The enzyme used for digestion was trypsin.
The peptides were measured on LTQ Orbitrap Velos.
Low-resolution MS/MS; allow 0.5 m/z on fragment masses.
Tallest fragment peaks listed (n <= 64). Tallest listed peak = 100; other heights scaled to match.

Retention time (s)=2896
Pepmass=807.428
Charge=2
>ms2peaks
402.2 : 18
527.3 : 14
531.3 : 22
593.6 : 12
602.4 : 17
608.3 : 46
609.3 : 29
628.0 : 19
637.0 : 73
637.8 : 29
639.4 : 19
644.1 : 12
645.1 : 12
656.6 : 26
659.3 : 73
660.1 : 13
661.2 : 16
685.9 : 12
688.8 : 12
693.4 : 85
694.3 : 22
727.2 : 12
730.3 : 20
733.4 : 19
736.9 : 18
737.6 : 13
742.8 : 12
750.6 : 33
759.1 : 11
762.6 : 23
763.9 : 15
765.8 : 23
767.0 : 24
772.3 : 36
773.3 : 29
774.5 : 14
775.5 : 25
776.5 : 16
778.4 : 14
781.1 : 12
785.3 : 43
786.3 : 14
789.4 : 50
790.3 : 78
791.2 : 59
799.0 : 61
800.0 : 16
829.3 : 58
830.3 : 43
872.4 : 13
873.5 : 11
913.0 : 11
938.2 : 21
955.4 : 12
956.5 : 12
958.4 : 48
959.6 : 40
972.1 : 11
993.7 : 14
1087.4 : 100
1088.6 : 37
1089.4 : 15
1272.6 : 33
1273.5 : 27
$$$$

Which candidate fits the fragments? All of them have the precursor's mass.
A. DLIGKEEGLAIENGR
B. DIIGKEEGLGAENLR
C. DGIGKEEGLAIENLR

Answer: B
Matched b and y ions per candidate: 13 for A, 16 for B and 4 for C.

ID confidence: confident
Ions assigned: 402.2 (y3), 531.3 (y4), 659.3 (y6), 772.3 (y7), 829.3 (y8), 958.4 (y9), 1087.4 (y10), 608.3 (y11(2+)), 1272.6 (y12), 637.0 (y12(2+)), 693.4 (y13(2+)), 527.3 (b5), 785.3 (b7), 955.4 (b9), 660.1 (y6+i), 786.3 (b7+i), 1088.6 (y10+i), 1273.5 (y12+i)